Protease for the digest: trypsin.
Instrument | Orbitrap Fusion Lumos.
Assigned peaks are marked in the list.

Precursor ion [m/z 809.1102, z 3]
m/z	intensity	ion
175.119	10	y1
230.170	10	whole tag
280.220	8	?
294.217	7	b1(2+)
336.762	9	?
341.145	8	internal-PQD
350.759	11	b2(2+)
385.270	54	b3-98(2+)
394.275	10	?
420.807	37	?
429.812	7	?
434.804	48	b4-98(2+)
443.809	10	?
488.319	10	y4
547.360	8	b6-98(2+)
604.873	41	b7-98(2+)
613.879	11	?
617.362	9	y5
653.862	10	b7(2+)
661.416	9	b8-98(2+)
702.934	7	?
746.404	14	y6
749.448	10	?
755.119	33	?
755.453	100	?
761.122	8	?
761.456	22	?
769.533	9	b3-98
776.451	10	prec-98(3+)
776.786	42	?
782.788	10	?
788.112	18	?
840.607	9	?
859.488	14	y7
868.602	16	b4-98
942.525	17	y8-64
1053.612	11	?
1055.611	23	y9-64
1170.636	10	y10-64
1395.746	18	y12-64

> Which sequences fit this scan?
1) [TMT6plex]-K[TMT6plex]LS[Phospho]VPQDLM[Oxidation]IEELSLR, 99%